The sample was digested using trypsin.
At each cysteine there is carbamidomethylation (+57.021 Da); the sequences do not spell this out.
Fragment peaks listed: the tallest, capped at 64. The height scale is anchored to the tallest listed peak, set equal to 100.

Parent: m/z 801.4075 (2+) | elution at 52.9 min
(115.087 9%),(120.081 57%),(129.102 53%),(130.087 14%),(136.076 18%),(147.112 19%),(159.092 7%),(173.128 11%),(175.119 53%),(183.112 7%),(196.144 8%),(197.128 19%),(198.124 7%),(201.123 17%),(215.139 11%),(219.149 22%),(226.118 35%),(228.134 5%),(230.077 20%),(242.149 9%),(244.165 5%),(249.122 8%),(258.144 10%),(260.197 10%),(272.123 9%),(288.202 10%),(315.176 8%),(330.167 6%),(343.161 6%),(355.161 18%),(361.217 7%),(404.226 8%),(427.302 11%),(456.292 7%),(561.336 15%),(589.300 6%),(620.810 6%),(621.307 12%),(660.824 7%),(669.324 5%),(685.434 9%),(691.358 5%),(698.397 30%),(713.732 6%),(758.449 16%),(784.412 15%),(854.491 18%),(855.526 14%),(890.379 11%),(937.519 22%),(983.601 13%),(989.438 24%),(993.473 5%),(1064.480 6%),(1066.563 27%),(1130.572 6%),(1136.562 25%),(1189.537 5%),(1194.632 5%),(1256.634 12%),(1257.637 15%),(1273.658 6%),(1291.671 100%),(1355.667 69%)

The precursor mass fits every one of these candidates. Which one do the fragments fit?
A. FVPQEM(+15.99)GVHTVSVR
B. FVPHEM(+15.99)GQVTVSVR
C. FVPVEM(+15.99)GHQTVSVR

FVPQEM(+15.99)GVHTVSVR (A). Compare the matched b and y ions: 8 for A, 5 for B and 5 for C.

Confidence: 99%
Assigned peaks: 175.119 -> y1, 361.217 -> y3, 561.336 -> y5, 698.397 -> y6, 854.491 -> y8, 1130.572 -> y10, 1355.667 -> y12, 621.307 -> b11²⁺, 937.519 -> y9-CH4SO, 1066.563 -> y10-CH4SO, 1194.632 -> y11-CH4SO, 620.810 -> y11-H2O²⁺, 1291.671 -> y12-CH4SO, 669.324 -> y12-H2O²⁺, 219.149 -> a2, 355.161 -> int(PQE), 120.081 -> immonium F